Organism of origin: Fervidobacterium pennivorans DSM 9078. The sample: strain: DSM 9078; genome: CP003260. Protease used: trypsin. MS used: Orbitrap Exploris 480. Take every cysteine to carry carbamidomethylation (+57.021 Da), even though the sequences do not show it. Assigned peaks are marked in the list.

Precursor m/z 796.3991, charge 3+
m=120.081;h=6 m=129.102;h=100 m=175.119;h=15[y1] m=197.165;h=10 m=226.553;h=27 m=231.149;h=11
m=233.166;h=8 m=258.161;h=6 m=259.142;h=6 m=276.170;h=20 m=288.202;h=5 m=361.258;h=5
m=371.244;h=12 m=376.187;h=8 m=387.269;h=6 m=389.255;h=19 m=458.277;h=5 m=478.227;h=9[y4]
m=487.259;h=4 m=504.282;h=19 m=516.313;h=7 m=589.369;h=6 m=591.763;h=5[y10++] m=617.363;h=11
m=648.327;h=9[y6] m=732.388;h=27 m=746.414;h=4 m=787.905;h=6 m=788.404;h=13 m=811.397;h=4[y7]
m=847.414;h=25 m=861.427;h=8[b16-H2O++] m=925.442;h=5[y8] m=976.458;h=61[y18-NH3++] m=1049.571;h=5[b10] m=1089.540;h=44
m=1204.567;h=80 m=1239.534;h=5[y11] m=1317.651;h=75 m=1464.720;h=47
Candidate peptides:
1. VYVGIHSPPVVGPCNYGIDTSR (fairly confident)
Monoisotopic mass: 2386.1740 Da; Mass error: +0.6 ppm; Matched intensity: 17%; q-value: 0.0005; Source protein: Amidophosphoribosyltransferase (purF, H9UES0); Organism: Fervidobacterium pennivorans